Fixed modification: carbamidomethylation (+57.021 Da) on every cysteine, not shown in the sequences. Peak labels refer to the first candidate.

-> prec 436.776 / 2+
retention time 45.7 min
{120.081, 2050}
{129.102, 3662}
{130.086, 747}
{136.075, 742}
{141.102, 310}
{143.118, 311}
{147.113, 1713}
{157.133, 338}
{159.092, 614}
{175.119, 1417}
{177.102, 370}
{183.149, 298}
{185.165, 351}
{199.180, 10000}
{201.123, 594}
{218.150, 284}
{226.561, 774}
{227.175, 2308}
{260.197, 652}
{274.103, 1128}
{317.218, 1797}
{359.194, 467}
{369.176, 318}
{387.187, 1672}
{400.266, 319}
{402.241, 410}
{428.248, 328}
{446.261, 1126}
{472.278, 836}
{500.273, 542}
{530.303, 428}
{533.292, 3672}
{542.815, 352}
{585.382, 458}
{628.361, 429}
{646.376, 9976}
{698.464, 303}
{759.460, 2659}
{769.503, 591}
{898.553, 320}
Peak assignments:
147.113 y1 +K
260.197 y2 +L
317.218 y3 +G
446.261 y4 +E
533.292 y5 +S
646.376 y6 +I
759.460 y7 +I
227.175 b2 +II
129.102 y1-18
130.086 y1-17
428.248 y4-18
628.361 y6-18
199.180 a2
201.123 int. IS
274.103 int. SEG
387.187 int. ISEG
Candidate: IIISEGLK [99%]
Modified residues: none
Monoisotopic mass: 871.5379 Da
Share of listed intensity explained: 76%
Backbone bonds with an ion: 7 of 7
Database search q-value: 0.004
Order taken from the database: none
Likely interfering peptide: LLWEALGKPKR [z=3] - y1 175.119, y3 400.266, y5 585.382, y6 698.464, y7 769.503

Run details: organism=Fervidobacterium pennivorans DSM 9078. Experimental condition: strain: DSM 9078; genome: CP003260. The digestion used trypsin. Instrument for these spectra: Orbitrap Exploris 480.